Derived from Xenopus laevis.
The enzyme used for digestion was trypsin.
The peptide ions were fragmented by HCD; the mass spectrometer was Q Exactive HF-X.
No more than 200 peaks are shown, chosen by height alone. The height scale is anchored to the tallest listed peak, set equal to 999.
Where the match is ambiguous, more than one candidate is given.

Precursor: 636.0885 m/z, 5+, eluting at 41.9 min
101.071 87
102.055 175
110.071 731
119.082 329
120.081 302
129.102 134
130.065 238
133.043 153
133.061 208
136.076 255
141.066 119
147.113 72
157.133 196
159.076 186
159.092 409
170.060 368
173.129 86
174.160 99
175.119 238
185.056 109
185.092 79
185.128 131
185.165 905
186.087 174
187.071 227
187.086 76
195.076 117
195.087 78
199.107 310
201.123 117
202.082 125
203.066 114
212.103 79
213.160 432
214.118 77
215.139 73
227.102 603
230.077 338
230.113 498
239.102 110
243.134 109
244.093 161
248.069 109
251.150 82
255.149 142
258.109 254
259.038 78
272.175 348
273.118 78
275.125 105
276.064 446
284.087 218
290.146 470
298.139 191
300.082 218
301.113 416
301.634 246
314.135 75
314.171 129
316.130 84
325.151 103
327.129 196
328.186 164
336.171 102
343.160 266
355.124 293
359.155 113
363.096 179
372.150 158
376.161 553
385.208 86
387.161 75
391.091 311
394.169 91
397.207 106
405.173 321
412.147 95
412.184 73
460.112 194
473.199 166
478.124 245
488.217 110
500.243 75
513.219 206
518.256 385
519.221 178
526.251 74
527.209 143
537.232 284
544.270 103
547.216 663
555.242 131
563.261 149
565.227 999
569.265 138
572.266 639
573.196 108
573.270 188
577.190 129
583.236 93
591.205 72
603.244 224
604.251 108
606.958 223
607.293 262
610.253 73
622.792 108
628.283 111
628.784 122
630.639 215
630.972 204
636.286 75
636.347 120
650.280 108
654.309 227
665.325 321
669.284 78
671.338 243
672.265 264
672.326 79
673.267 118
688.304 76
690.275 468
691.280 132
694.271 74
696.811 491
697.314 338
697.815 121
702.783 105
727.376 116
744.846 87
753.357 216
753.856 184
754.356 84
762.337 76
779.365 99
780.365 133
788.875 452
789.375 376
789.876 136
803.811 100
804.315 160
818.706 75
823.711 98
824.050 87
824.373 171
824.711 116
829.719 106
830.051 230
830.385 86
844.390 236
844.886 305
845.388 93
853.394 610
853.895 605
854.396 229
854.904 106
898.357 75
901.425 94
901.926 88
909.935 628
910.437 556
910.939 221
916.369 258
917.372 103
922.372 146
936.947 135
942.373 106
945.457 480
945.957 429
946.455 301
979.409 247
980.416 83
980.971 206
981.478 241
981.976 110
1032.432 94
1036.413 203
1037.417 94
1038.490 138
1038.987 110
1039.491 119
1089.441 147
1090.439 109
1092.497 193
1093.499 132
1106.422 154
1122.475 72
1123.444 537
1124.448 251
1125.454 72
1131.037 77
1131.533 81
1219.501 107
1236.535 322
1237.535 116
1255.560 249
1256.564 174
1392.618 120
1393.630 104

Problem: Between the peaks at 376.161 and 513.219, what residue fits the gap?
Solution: Gap 137.058: histidine (H), residue mass 137.059.

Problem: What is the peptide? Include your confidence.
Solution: IVDC[Carbamidomethyl]DSPEANDAALEALHYINTNHHHGY, very high

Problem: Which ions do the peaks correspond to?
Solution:
185.165,a2
110.071,imm H
909.935,y15²⁺
853.394,y14²⁺
853.895,y14²⁺ isotope
910.437,y15²⁺ isotope
376.161,y3
696.811,y11²⁺
945.457,y16²⁺
690.275,b6
788.875,y13²⁺
213.160,b2
945.957,y16²⁺ isotope
301.113,int AND
789.375,y13²⁺ isotope
697.314,y11²⁺ isotope
391.091,int DC[Carbamidomethyl]D
844.886,y14-NH3²⁺
946.455,y16²⁺ 2nd isotope
672.265,b6-H2O
607.293,y15³⁺ isotope
916.369,b8
136.076,imm Y
258.109,int DAA
1255.560,y10
979.409,y8
478.124,int DC[Carbamidomethyl]DS
981.478,y17²⁺ isotope
844.390,y14-H2O²⁺
830.051,y22³⁺ isotope
854.396,y14²⁺ 2nd isotope
603.244,b5
606.958,y15³⁺
910.939,y15²⁺ 2nd isotope
753.357,y12²⁺
630.639,y16³⁺
513.219,y4
980.971,y17²⁺
630.972,y16³⁺ isotope
1092.497,y9
298.139,int PEA
753.856,y12²⁺ isotope
363.096,int C[Carbamidomethyl]DS
102.055,imm E
1256.564,y10 isotope
328.186,b3
372.150,int ANDA
133.043,imm C(cam)
527.209,int PEAND
1038.490,y18²⁺
569.265,y14³⁺
789.876,y13²⁺ 2nd isotope
936.947,y16-NH3²⁺
780.365,y13-NH3²⁺
691.280,b6 isotope
1093.499,y9 isotope
314.171,int ALE
628.784,y10²⁺ isotope
697.815,y11²⁺ 2nd isotope
1392.618,y11
1039.491,y18²⁺ 2nd isotope
673.267,b6-H2O isotope
628.283,y10²⁺
981.976,y17²⁺ 2nd isotope
239.102,y2
1038.987,y18²⁺ isotope
488.217,b4
650.280,y5
604.251,b5 isotope
854.904,y14²⁺ 3rd isotope
829.719,y22³⁺
1393.630,y11 isotope
917.372,b8 isotope
901.425,y15-NH3²⁺
845.388,y14-NH3²⁺ isotope
901.926,y15-NH3²⁺ isotope
744.846,y12-NH3²⁺
385.208,int AALE
830.385,y22³⁺ 2nd isotope
754.356,y12²⁺ 2nd isotope
980.416,y8 isotope
1131.533,y20²⁺ isotope
1131.037,y20²⁺
688.304,y11-NH3²⁺
898.357,b8-H2O
314.135,int SPE
526.251,y13³⁺
412.184,int HHH

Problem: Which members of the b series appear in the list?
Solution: b2, b3, b4, b5, b6 and b8.